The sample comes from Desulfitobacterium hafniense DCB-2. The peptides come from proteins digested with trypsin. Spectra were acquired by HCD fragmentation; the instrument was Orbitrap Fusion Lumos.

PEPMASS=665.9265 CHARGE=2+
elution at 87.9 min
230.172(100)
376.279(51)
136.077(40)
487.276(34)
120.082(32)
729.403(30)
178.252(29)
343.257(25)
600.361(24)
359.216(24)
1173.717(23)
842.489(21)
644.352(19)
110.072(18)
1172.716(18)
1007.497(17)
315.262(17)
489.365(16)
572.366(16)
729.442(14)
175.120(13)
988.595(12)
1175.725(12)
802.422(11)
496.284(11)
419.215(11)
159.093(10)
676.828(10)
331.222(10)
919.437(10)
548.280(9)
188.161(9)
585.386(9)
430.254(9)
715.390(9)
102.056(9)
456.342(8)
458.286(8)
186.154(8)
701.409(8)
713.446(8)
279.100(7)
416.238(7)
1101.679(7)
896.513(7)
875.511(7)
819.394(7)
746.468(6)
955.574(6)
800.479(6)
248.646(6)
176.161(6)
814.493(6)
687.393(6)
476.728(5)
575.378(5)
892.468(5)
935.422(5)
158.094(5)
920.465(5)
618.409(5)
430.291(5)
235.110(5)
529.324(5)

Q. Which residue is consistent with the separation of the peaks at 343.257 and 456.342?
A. Difference 113.085, in line with leucine or isoleucine (L/I) (residue mass 113.084).

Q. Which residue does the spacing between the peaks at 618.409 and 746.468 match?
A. The spacing of 128.059 matches glutamine (Q), whose residue mass is 128.059.

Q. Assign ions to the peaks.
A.
376.279,y1 +K[TMT6plex]
489.365,y2 +L
618.409,y3 +E
746.468,y4 +Q
875.511,y5 +E
988.595,y6 +L
343.257,b1 +[TMT6plex]-L
456.342,b2 +L
585.386,b3 +E
713.446,b4 +Q
842.489,b5 +E
955.574,b6 +L
729.442,y4-17
315.262,a1
814.493,a5
102.056,E immonium
230.172,cleaved tag

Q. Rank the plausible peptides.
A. [TMT6plex]-LLEQELK[TMT6plex]
Confidence: 0.99
Also possible: none in contention

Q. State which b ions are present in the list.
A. b1, b2, b3, b4, b5 and b6.

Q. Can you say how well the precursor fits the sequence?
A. The deviation from the calculated m/z of 665.9210 is +8.3 ppm.

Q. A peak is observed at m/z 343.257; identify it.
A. m/z 343.257 is identified as b1, representing the first residue (L), charge 1+.